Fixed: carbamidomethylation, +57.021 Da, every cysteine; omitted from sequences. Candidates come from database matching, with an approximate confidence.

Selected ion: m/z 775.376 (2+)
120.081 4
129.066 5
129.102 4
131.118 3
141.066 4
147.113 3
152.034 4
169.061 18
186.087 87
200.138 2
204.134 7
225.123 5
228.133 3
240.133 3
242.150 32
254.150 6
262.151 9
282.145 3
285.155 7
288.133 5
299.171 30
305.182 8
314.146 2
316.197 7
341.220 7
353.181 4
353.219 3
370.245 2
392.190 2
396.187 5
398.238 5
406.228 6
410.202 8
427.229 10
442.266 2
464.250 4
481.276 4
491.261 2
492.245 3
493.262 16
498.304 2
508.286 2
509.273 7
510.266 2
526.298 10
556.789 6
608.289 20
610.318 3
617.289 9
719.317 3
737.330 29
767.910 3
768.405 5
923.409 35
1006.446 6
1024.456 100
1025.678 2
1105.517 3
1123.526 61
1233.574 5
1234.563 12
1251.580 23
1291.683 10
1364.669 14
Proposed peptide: GQLQVTWEDSTTGK [almost certain]
Mods: none; Calculated monoisotopic mass: 1548.7420 Da; Matched intensity: 83%; Backbone bonds with an ion: 12 of 13; Species: Homo sapiens
Peak assignments: {"y1+": 147.113, "y2+": 204.134, "y3+": 305.182, "y4+": 406.228, "y5+": 493.262, "y6+": 608.289, "y7+": 737.330, "y8+": 923.409, "y9+": 1024.456, "y10+": 1123.526, "y11+": 1251.580, "y12+": 1364.669, "b2+": 186.087, "b3+": 299.171, "b4+": 427.229, "b5+": 526.298, "y1-H2O+": 129.102, "y7-H2O+": 719.317, "y9-H2O+": 1006.446, "y10-H2O+": 1105.517, "y11-H2O+": 1233.574, "y11-NH3+": 1234.563, "y11-H2O++": 617.289, "b2-NH3+": 169.061, "b3-NH3+": 282.145, "b4-NH3+": 410.202, "b5-H2O+": 508.286, "b5-NH3+": 509.273, "b6-NH3+": 610.318, "a5+": 498.304, "internal QV-CO": 200.138, "internal QV": 228.133, "internal QL": 242.150, "internal TW": 288.133, "internal LQV": 341.220, "internal LQVT": 442.266}

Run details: Organism of origin: Homo sapiens. MS/MS fragmentation: HCD.